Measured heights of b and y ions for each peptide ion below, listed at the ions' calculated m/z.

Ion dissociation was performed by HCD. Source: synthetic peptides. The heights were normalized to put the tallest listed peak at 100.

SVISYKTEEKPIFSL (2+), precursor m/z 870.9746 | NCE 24
(132.102,4) = y1,
(187.108,78) = b2,
(219.134,14) = y2,
(300.192,44) = b3,
(366.202,30) = y3,
(387.224,31) = b4,
(532.287,34) = y9++,
(550.287,5) = b5,
(576.339,100) = y5,
(596.335,5) = y10++,
(631.835,7) = b11++,
(677.866,17) = y11++,
(678.382,17) = b6,
(688.377,31) = b12++,
(704.434,29) = y6,
(721.382,67) = y12++,
(761.911,70) = b13++,
(777.924,88) = y13++,
(779.430,26) = b7,
(805.427,60) = b14++,
(827.459,7) = y14++,
(833.477,26) = y7,
(908.472,32) = b8,
(962.519,20) = y8,
(1037.515,41) = b9,
(1063.567,64) = y9,
(1165.610,57) = b10,
(1191.662,42) = y10,
(1354.725,15) = y11,
(1375.747,27) = b12,
(1441.757,33) = y12

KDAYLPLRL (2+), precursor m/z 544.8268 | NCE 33
(244.129,17) = b2,
(288.203,2) = y2,
(315.166,9) = b3,
(401.287,2) = y3,
(478.230,6) = b4,
(479.279,4) = b8++,
(498.340,80) = y4,
(591.314,9) = b5,
(611.424,41) = y5,
(774.487,36) = y6,
(801.451,2) = b7,
(845.524,74) = y7,
(960.551,100) = y8

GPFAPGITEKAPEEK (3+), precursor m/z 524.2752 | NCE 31
(147.113,12) = y1,
(155.081,26) = b2,
(276.155,9) = y2,
(302.150,14) = b3,
(373.187,8) = b4,
(470.240,1) = b5,
(502.251,9) = y4,
(522.782,3) = y9++,
(527.261,2) = b6,
(551.293,6) = y10++,
(573.288,6) = y5,
(599.819,100) = y11++,
(635.338,34) = y12++,
(640.345,2) = b7,
(648.335,1) = b13++,
(701.383,7) = y6,
(708.872,17) = y13++,
(830.425,3) = y7,
(931.473,9) = y8,
(1101.579,2) = y10,
(1198.631,3) = y11

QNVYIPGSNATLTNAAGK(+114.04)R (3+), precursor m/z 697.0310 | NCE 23
(175.119,2) = y1,
(243.109,5) = b2,
(342.177,6) = b3,
(416.225,2) = y7++,
(472.767,1) = y8++,
(474.278,4) = y3,
(505.241,4) = b4,
(545.315,7) = y4,
(616.353,4) = y5,
(618.325,11) = b5,
(687.858,5) = y13++,
(730.395,7) = y6,
(736.384,100) = y14++,
(792.926,13) = y15++,
(831.443,11) = y7,
(874.458,13) = y16++,
(923.992,5) = y17++,
(944.527,5) = y8,
(1044.511,1) = b10,
(1045.575,3) = y9,
(1145.559,1) = b11

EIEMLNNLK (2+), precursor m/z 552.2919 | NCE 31
(147.113,40) = y1,
(243.134,22) = b2,
(260.197,8) = y2,
(372.177,4) = b3,
(374.240,15) = y3,
(488.283,63) = y4,
(601.367,71) = y5,
(732.407,85) = y6,
(861.450,100) = y7

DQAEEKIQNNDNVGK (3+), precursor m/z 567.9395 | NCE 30
(147.113,8) = y1,
(204.134,16) = y2,
(244.093,42) = b2,
(303.203,5) = y3,
(315.130,7) = b3,
(417.246,7) = y4,
(532.273,4) = y5,
(565.302,17) = y10++,
(629.823,33) = y11++,
(646.315,8) = y6,
(694.344,30) = y12++,
(729.863,100) = y13++,
(760.358,15) = y7,
(888.417,14) = y8,
(1001.501,14) = y9,
(1129.596,2) = y10

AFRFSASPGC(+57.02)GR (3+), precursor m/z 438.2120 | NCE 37
(175.119,16) = y1,
(219.113,6) = b2,
(232.140,9) = y2,
(273.626,43) = y5++,
(375.214,16) = b3,
(392.171,19) = y3,
(449.193,100) = y4,
(522.282,4) = b4,
(546.245,88) = y5,
(547.762,1) = y10++,
(609.314,20) = b5,
(621.296,2) = y11++,
(633.277,7) = y6,
(680.352,18) = b6,
(704.314,1) = y7,
(767.383,8) = b7

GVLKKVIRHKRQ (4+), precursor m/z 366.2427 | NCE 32
(157.097,4) = b2,
(303.178,1) = y2,
(355.565,1) = y8+++,
(362.720,2) = y5++,
(398.263,9) = y9+++,
(419.262,13) = y6++,
(431.272,2) = y3,
(435.958,16) = y10+++,
(468.796,34) = y7++,
(468.981,1) = y11+++,
(532.844,100) = y8++,
(568.331,5) = y4,
(596.891,40) = y9++,
(653.433,2) = y10++

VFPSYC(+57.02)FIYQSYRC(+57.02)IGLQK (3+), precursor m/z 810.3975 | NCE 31
(147.113,20) = y1,
(247.144,34) = b2,
(275.171,20) = y2,
(388.255,3) = y3,
(445.277,20) = y4,
(626.827,3) = y10++,
(708.359,27) = y11++,
(718.392,3) = y6,
(764.901,20) = y12++,
(838.435,46) = y13++,
(874.493,3) = y7,
(918.450,49) = y14++,
(999.982,59) = y15++,
(1043.498,69) = y16++,
(1092.024,100) = y17++,
(1124.588,14) = y9,
(1252.647,10) = y10,
(1415.710,19) = y11

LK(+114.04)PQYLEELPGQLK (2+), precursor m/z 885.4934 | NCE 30
(147.113,4) = y1,
(260.197,6) = y2,
(356.229,44) = b2,
(388.255,2) = y3,
(445.277,3) = y4,
(542.330,86) = y5,
(581.341,2) = b4,
(655.414,20) = y6,
(707.882,40) = y12++,
(744.404,3) = b5,
(784.456,13) = y7,
(828.951,10) = y13++,
(913.499,16) = y8,
(986.531,2) = b7,
(1026.583,16) = y9,
(1115.573,2) = b8,
(1189.646,21) = y10,
(1228.657,2) = b9,
(1317.705,3) = y11,
(1414.758,100) = y12